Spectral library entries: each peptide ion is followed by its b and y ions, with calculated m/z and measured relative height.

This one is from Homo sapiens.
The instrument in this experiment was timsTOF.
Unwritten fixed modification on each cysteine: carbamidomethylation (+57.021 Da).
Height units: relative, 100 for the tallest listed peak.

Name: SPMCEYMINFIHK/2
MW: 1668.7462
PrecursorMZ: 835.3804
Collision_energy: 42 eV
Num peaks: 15
284.172 60 y2
316.133 51 b3
476.163 79 b4
544.324 58 y4
605.206 55 b5
658.367 52 y5
768.269 100 b6
771.451 40 y6
899.310 40 b7
902.492 73 y7
1012.394 45 b8
1065.555 77 y8
1194.598 51 y9
1354.628 53 y10
1485.669 12 y11

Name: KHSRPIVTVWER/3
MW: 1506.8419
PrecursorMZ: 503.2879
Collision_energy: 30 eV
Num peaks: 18
266.161 19 b2
304.162 6 y2
395.216 34 y6++
409.753 21 b7++
451.758 3 y7++
460.277 31 b8++
490.241 15 y3
578.335 21 y9++
589.309 43 y4
606.347 22 b5
621.851 100 y10++
690.357 50 y5
690.381 47 y11++
719.431 17 b6
789.425 21 y6
902.509 9 y7
919.547 18 b8
999.562 8 y8

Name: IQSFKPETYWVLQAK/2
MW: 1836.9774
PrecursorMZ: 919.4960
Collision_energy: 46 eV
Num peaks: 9
329.182 8 b3
346.208 56 y3
459.293 100 y4
558.361 62 y5
604.345 52 b5
744.440 57 y6
1234.647 25 y10
1362.742 25 y11
1596.842 9 y13

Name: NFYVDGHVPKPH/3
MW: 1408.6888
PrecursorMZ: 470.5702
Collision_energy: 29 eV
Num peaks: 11
253.130 30 y2
357.706 70 y6++
425.182 42 b3
443.730 81 y8++
478.277 100 y4
493.264 51 y9++
574.796 47 y10++
577.346 55 y5
579.291 33 b10++
771.426 36 y7
886.453 30 y8

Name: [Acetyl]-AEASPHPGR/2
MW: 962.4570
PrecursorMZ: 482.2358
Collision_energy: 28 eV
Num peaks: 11
243.098 11 b2
314.135 31 b3
329.193 64 y3
401.167 17 b4
466.252 27 y4
498.219 26 b5
563.305 100 y5
635.278 24 b6
650.337 76 y6
721.374 18 y7
850.417 19 y8

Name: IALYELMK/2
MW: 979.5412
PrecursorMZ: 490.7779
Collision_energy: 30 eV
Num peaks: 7
278.153 72 y2
391.237 44 y3
520.280 75 y4
590.318 100 b5
683.343 79 y5
796.427 75 y6
867.464 66 y7

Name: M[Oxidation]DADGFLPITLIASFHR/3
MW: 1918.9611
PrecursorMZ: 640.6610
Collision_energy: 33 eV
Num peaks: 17
263.070 25 b2
334.107 24 b3
449.134 46 b4
546.278 29 y4
577.838 100 y10++
617.315 60 y5
634.380 66 y11++
653.224 45 b6
730.399 44 y6
766.308 86 b7
843.484 14 y7
863.360 36 b8
944.531 29 y8
1057.615 35 y9
1077.492 32 b10
1154.668 47 y10
1267.752 17 y11

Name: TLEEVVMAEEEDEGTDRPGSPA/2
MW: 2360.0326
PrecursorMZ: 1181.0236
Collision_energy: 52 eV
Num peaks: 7
344.182 54 b3
572.293 63 b5
584.315 100 y6
671.361 59 b6
699.342 30 y7
1101.481 18 y11
1131.524 41 b10

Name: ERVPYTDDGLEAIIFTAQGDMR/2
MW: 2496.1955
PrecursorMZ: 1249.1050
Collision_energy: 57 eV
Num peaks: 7
306.159 98 y2
478.208 63 y4
606.266 77 y5
861.410 13 b7
925.420 77 y8
976.437 100 b8
1521.773 49 y14

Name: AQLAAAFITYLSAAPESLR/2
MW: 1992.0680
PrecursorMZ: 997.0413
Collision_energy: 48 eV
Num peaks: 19
313.187 95 b3
384.224 32 b4
455.261 54 b5
504.278 23 y4
526.298 92 b6
601.330 56 y5
672.367 74 y6
673.367 25 b7
743.405 22 y7
786.451 97 b8
830.437 45 y8
887.499 29 b9
943.521 73 y9
1050.562 97 b10
1106.584 9 y10
1207.632 44 y11
1320.716 42 y12
1321.715 27 b13
1467.784 100 y13

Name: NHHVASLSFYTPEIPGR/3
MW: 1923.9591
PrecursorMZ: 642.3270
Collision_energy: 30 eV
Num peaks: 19
252.109 44 b2
323.656 47 b6++
329.193 59 y3
334.690 58 y6++
385.214 94 y7++
442.277 49 y4
488.236 58 b4
497.249 43 b9++
559.274 75 b5
571.320 47 y5
578.780 46 b10++
646.306 32 b6
668.373 100 y6
759.390 46 b7
769.420 41 y7
846.422 17 b8
847.420 16 b15++
932.484 20 y8
1166.584 42 y10